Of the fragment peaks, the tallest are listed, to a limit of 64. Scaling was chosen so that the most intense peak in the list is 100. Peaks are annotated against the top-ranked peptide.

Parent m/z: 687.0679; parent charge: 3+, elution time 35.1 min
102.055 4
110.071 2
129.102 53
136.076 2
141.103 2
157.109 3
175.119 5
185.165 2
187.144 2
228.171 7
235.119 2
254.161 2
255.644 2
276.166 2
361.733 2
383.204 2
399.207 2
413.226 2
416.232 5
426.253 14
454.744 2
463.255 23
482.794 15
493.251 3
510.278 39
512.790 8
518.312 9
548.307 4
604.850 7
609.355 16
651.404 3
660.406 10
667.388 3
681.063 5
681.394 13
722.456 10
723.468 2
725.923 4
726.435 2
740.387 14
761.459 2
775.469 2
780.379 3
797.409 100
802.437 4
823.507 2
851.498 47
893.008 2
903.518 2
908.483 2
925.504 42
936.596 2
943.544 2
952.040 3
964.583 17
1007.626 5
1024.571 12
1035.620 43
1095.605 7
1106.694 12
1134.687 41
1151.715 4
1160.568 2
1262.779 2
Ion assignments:
  102.055 imm E
  110.071 imm H
  157.109 y1-H2O+
  175.119 y1+
  228.171 int VK
  235.119 int PH
  254.161 b2+
  255.644 y4++
  276.166 y2+
  361.733 b6++
  383.204 b3+
  399.207 y7++
  413.226 y3+
  416.232 int VKGM
  426.253 b7++
  454.744 y8-NH3++
  463.255 y8++
  482.794 b8++
  493.251 y4-NH3+
  510.278 y4+
  512.790 y9++
  518.312 b9++
  548.307 y10++
  604.850 y11++
  651.404 b12-H2O++
  660.406 b12++
  681.063 precursor-H2O+++
  681.394 precursor-NH3+++
  722.456 b6+
  725.923 b13++
  740.387 y6+
  780.379 y7-NH3+
  797.409 y7+
  823.507 a7+
  851.498 b7+
  903.518 y16++
  908.483 y8-NH3+
  925.504 y8+
  952.040 y17++
  964.583 b8+
  1007.626 a9+
  1024.571 y9+
  1035.620 b9+
  1095.605 y10+
  1106.694 a10+
  1134.687 b10+
  1262.779 b11+
Best match: RPELLLELAVKGMVPHTR
Estimated confidence: very strong
Chemical formula: C92H159N27O24S; Theoretical neutral mass: 2058.1772 Da; Precursor error: +2.3 ppm; Intensity explained: 85%; Backbone bonds with an ion: 15 of 17; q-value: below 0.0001; Neutral mass: 2058.182 Da; Order not fixed by the main ion series: none

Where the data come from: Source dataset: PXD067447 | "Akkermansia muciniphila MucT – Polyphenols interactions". Sample organism: Akkermansia muciniphila ATCC BAA-835. Experimental condition: strain: MucT (ATCC BAA-835); material: cells; medium: basal medium; treatment: vehicle control; time: 21 h. For digestion, trypsin was used. Instrument used: Orbitrap Exploris 480. Fragmentation used: HCD.